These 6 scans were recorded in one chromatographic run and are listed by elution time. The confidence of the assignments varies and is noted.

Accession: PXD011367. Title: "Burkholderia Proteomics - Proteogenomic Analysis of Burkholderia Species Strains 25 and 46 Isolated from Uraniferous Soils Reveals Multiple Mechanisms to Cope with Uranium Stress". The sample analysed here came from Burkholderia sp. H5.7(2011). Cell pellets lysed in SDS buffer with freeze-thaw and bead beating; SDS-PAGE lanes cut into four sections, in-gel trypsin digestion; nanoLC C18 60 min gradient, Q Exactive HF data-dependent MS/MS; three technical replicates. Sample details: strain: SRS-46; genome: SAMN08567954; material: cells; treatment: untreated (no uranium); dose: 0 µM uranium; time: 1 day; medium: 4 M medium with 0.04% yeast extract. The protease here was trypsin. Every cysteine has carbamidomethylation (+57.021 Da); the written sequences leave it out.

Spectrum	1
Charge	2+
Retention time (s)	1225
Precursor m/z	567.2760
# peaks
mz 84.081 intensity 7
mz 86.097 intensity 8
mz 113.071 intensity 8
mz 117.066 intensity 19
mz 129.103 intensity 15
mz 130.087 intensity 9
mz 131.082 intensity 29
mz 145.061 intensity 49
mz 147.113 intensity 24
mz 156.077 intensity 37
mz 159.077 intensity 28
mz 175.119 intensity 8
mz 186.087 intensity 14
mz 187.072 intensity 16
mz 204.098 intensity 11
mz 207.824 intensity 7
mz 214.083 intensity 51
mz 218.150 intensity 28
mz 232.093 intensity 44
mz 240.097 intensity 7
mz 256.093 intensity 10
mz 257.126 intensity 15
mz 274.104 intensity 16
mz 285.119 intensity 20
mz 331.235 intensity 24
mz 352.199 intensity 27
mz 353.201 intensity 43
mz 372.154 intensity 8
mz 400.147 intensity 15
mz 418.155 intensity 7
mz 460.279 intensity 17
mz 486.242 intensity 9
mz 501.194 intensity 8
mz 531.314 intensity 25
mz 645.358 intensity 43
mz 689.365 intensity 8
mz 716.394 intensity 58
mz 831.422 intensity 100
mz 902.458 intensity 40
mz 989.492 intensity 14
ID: SGSADANAELAK
Certainty: 99%
Next best: n/a
Ions assigned: 147.113 y1, 218.150 y2, 331.235 y3, 460.279 y4, 531.314 y5, 645.358 y6, 716.394 y7, 831.422 y8, 902.458 y9, 989.492 y10, 145.061 b2, 232.093 b3, 418.155 b5, 129.103 y1-H2O, 130.087 y1-NH3, 486.242 y10-H2O++, 214.083 b3-H2O, 285.119 b4-H2O, 400.147 b5-H2O, 117.066 a2, 204.098 a3, 131.082 internal-SA-CO, 159.077 internal-SA, 186.087 internal-AN, 187.072 internal-AD, 256.093 internal-SAD-H2O, 257.126 internal-ANA, 274.104 internal-SAD, 372.154 internal-ADAN, 84.081 imm K-NH3, 86.097 imm L/I

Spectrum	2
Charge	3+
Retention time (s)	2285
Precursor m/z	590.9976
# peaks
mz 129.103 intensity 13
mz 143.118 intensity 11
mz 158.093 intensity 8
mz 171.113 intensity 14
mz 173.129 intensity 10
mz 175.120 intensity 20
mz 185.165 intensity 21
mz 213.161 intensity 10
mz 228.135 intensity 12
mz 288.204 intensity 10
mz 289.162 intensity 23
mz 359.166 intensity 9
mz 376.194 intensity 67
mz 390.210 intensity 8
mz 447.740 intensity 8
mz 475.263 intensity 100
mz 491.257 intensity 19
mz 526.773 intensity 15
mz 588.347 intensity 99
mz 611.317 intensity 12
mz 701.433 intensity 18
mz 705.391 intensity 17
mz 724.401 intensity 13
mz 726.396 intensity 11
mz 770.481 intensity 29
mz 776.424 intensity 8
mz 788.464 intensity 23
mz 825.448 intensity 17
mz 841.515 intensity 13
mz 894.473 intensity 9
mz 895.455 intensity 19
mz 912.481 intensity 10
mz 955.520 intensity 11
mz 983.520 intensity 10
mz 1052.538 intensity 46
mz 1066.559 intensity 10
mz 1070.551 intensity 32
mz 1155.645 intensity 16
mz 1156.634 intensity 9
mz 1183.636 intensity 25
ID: LDRPELTSASIIVSGGR
Certainty: 99%
Next best: n/a
Ions assigned: 175.120 y1, 289.162 y3, 376.194 y4, 475.263 y5, 588.347 y6, 701.433 y7, 788.464 y8, 611.317 b5, 724.401 b6, 825.448 b7, 912.481 b8, 983.520 b9, 1070.551 b10, 1183.636 b11, 158.093 y1-NH3, 359.166 y4-NH3, 894.473 b8-H2O, 895.455 b8-NH3, 447.740 b8-H2O++, 1052.538 b10-H2O, 526.773 b10-H2O++, 955.520 a9, 1155.645 a11, 185.165 internal-IV-CO, 213.161 internal-IV

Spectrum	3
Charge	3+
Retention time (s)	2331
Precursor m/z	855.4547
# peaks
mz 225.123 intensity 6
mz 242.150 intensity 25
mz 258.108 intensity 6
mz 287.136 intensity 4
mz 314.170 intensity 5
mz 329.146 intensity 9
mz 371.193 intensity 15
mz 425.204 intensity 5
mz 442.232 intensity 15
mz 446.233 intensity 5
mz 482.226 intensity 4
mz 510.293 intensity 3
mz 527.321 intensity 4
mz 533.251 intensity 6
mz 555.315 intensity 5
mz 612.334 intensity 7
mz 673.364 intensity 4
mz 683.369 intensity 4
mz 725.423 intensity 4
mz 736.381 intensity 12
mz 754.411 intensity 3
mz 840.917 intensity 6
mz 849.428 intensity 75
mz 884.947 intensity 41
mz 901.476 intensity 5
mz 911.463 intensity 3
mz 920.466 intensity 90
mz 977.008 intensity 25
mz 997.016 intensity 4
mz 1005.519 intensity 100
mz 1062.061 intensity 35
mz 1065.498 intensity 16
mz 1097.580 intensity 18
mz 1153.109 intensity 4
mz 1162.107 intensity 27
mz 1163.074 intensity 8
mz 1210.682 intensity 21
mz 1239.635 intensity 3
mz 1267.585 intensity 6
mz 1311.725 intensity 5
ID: LQEALGIAAPEGSAPIVSREEAAER
Certainty: 45%
Next best: LQEALGLAAPEGSAPIVSREEAAER [45%]
Ions assigned, assuming the first: 446.233 y4, 736.381 y14++, 849.428 y16++, 884.947 y17++, 920.466 y18++, 977.008 y19++, 1005.519 y20++, 1062.061 y21++, 1097.580 y22++, 1162.107 y23++, 242.150 b2, 371.193 b3, 442.232 b4, 555.315 b5, 612.334 b6, 725.423 b7, 287.136 y2-NH3, 1239.635 y11-NH3, 840.917 y16-NH3++, 911.463 y18-H2O++, 225.123 b2-NH3, 425.204 b4-NH3, 527.321 a5, 258.108 internal-QE, 314.170 internal-EAL, 329.146 internal-QEA
Likely interfering peptide: TQGLTPLVVEPAASATR (2+, m/z 855.98): 673.364 y7, 901.476 y9, 1210.682 y12, 1311.725 y13

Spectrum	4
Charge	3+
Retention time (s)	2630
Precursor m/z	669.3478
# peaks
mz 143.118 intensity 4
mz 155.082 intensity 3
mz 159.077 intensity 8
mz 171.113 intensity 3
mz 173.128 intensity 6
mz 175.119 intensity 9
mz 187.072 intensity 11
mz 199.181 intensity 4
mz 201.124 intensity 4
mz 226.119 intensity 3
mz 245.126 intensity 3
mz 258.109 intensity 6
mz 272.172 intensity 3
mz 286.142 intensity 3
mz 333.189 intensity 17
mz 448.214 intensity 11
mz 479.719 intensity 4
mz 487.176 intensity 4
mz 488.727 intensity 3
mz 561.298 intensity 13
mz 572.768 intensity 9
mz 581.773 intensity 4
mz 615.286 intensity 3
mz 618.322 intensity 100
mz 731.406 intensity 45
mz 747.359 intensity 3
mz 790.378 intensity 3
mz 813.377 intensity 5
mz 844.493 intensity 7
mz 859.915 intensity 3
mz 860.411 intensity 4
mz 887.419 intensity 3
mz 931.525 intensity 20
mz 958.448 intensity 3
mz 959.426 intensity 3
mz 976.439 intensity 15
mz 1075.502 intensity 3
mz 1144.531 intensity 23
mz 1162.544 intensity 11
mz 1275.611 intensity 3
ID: DAANDKPTYVSILGLDASR
Certainty: 99%
Next best: n/a
Ions assigned: 175.119 y1, 333.189 y3, 448.214 y4, 561.298 y5, 618.322 y6, 731.406 y7, 844.493 y8, 931.525 y9, 187.072 b2, 258.109 b3, 487.176 b5, 813.377 b8, 976.439 b9, 488.727 b9++, 1075.502 b10, 1162.544 b11, 581.773 b11++, 1275.611 b12, 245.126 y2-NH3, 959.426 b9-NH3, 479.719 b9-H2O++, 1144.531 b11-H2O, 572.768 b11-H2O++, 159.077 a2, 143.118 internal-LG-CO, 171.113 internal-LG, 173.128 internal-SI-CO, 201.124 internal-SI, 286.142 internal-GLD

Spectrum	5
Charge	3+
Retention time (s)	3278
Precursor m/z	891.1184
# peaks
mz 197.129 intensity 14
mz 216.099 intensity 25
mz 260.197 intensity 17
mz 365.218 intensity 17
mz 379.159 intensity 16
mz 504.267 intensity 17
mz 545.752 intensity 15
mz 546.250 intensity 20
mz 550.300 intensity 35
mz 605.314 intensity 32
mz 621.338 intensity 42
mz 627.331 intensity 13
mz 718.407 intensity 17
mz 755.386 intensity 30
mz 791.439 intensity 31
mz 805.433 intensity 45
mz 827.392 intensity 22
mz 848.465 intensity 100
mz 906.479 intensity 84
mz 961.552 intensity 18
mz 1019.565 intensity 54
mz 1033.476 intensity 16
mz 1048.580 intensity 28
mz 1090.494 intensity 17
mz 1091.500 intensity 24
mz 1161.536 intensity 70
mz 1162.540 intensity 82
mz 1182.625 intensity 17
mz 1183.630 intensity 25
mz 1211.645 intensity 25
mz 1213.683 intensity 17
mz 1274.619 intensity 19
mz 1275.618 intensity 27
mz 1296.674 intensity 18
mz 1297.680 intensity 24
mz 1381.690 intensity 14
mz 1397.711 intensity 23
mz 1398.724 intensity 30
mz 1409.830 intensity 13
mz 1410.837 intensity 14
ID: VFAHTAQYDGAITNYLTSLTDELK
Certainty: 99%
Next best: n/a
Ions assigned: 260.197 y2, 504.267 y4, 605.314 y5, 718.407 y6, 805.433 y7, 906.479 y8, 1019.565 y9, 1182.625 y10, 1296.674 y11, 1397.711 y12, 627.331 b6, 755.386 b7, 1033.476 b9, 1090.494 b10, 545.752 b10++, 1161.536 b11, 1274.619 b12, 216.099 internal-TN, 379.159 internal-TNY, 546.250 b10++ isotope, 1091.500 b10 isotope, 1162.540 b11 isotope, 1183.630 y10 isotope, 1275.618 b12 isotope, 1297.680 y11 isotope, 1398.724 y12 isotope

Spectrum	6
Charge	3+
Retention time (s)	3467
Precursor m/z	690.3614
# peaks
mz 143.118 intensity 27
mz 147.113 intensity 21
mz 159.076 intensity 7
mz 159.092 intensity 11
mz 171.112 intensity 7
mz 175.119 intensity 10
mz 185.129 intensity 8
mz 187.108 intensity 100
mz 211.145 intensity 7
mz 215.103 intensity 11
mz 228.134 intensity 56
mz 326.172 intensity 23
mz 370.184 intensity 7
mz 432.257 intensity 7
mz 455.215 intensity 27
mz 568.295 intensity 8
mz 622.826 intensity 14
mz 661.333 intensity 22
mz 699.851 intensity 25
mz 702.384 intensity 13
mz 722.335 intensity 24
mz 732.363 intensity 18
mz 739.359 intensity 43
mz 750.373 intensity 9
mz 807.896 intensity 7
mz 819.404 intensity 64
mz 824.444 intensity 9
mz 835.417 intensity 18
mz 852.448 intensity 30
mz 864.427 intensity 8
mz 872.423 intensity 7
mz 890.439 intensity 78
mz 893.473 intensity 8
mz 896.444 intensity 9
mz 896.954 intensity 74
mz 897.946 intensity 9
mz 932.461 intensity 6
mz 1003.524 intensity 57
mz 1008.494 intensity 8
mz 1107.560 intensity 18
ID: DVPLDEINGILASANDWVK
Certainty: 99%
Next best: n/a
Ions assigned: 147.113 y1, 432.257 y3, 661.333 y5, 732.363 y6, 819.404 y7, 890.439 y8, 1003.524 y9, 215.103 b2, 896.444 b8, 872.423 y8-H2O, 187.108 a2, 143.118 internal-GI-CO, 159.076 internal-AS, 171.112 internal-GI, 185.129 internal-LA, 211.145 internal-PL, 228.134 internal-IN, 326.172 internal-PLD, 455.215 internal-PLDE, 568.295 internal-PLDEI, 159.092 imm W